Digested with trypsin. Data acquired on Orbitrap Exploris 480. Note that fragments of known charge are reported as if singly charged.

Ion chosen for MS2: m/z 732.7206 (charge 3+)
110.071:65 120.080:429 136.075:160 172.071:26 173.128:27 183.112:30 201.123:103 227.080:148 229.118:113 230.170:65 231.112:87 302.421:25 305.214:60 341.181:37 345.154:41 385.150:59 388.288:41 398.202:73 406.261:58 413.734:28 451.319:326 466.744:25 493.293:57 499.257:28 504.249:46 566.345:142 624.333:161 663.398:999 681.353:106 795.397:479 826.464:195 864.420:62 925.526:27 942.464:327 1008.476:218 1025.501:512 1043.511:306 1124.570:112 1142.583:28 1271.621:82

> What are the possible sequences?
[TMTpro]-TSMGNFTVEVYPDK[TMTpro], probability 0.99

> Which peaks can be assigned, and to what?
663.398 = y(3), 1025.501 = b(7)-H2O, 795.397 = b(5), 120.080 = F immonium, 942.464 = b(6), 451.319 = y(1), 1043.511 = b(7), 826.464 = y(4), 624.333 = b(3), 136.075 = Y immonium, 566.345 = y(2), 229.118 = VE internal, 1124.570 = b(8)-H2O, 681.353 = b(4), 201.123 = TV internal, 1271.621 = b(9), 305.214 = cleaved tag, 406.261 = b(1), 493.293 = b(2), 183.112 = TV-H2O internal, 1142.583 = b(8), 413.734 = y(4)^2, 173.128 = TV-CO internal, 925.526 = y(5), 172.071 = GN internal

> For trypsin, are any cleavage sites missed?
Count: 0.

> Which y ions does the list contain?
y1, y2, y3, y4 and y5.

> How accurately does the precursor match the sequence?
The error is -1.4 ppm, given a calculated m/z of 732.7216.

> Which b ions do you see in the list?
b1, b2, b3, b4, b5, b6, b7, b8 and b9.